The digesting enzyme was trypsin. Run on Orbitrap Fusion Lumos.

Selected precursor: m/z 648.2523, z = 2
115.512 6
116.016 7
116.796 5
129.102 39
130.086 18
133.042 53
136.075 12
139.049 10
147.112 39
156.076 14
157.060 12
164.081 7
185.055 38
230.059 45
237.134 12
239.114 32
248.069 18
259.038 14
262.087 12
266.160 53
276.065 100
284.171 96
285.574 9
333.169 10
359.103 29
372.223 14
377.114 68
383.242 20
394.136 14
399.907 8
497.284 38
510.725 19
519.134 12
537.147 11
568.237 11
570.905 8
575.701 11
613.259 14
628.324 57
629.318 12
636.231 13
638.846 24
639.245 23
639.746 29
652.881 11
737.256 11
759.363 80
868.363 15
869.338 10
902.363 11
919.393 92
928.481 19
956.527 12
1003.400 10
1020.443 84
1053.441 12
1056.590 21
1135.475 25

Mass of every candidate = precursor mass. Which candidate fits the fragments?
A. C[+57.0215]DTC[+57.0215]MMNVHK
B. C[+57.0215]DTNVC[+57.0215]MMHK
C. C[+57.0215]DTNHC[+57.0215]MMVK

Candidate A. Ion matches (b and y): 14 for A, 9 for B and 8 for C.

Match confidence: confident, 99%
What each peak is: y1 at 147.112, y2 at 284.171, y3 at 383.242, y4 at 497.284, y5 at 628.324, y6 at 759.363, y7 at 919.393, y8 at 1020.443, y8^2 at 510.725, y9 at 1135.475, y9^2 at 568.237, b2 at 276.065, b3 at 377.114, b4 at 537.147, y1-H2O at 129.102, y1-NH3 at 130.086, y2-H2O at 266.160, y7-NH3 at 902.363, b3-H2O at 359.103, b4-H2O at 519.134, a1 at 133.042, a2 at 248.069, parent-H2O^2 at 639.245, parent-NH3^2 at 639.746, VH internal at 237.134, TC[+57.0215] internal at 262.087